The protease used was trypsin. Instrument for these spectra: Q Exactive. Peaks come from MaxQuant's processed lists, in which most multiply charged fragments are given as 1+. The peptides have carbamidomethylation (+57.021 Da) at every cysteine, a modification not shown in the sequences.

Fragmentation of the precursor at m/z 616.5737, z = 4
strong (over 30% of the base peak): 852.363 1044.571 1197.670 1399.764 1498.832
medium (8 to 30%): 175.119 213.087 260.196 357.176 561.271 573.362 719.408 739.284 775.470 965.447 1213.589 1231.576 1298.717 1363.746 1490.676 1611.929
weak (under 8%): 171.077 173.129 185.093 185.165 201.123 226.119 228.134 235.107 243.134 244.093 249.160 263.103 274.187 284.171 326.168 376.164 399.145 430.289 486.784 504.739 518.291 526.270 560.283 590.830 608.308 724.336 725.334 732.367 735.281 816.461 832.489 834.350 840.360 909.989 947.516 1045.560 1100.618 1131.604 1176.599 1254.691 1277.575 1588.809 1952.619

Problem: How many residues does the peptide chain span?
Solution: 23 residues long.

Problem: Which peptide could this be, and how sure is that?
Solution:
#1 TCHPDGAILVTTPQGVAISDVRR (99%)

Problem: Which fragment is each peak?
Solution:
mz,ion
173.129,internal VT-CO
175.119,y1
185.093,internal PD-CO
201.123,internal VT
213.087,internal PD
226.119,internal PQ
228.134,internal GVA
244.093,internal DGA
357.176,internal DGAI
399.145,b3
430.289,y3
486.784,y9++
590.830,y11-NH3++
739.284,b7
834.350,b8-H2O
852.363,b8
965.447,b9
1100.618,y10
1197.670,y11
1298.717,y12
1399.764,y13
1498.832,y14
1611.929,y15

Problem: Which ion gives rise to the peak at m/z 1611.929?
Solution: It is y15 at m/z 1611.929: the last 15 residues (LVTTPQGVAISDVRR), charge 1+.

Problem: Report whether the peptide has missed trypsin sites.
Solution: 1: after R22.

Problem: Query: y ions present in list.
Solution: y1, y3, y9, y10, y11, y12, y13, y14 and y15.

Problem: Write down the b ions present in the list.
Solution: b3, b7, b8 and b9.